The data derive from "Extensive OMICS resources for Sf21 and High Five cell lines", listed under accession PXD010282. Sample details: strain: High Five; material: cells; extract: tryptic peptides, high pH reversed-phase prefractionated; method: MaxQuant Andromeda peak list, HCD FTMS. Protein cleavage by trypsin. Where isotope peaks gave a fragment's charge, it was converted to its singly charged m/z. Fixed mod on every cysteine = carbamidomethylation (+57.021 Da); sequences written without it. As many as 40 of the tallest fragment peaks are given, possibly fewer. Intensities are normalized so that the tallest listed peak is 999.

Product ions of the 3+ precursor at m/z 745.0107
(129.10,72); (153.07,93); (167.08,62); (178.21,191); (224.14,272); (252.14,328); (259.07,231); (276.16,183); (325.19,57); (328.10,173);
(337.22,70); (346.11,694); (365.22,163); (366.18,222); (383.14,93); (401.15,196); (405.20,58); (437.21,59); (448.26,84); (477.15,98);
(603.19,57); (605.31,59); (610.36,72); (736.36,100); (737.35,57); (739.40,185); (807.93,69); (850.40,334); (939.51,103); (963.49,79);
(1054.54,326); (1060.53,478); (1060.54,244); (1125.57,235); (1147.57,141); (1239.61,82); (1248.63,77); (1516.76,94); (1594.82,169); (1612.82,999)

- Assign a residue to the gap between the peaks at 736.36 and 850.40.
  The residue mass of asparagine (N) is 114.04, which matches the gap of 114.04.

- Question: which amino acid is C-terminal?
  It is lysine (K).

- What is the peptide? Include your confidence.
  (-17.03)-QM(+15.99)SMGSPPGLTSPLNMSIEEK
ID confidence: confident

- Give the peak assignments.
  1612.82: y15+; 346.11: b3+; 1060.53: y9+; 850.40: y7+; 252.14: int(PPG); 259.07: b2+; 276.16: y2+; 328.10: b3-H2O+; 1594.82: y15-H2O+; 365.22: int(PPGL); 1147.57: y10+; 736.36: y6+; 477.15: b4+; 963.49: y8+; 1248.63: y11+; 129.10: y1-H2O+; 605.31: y5+; 405.20: y3+; 603.19: b6-H2O+; 325.19: int(PLN)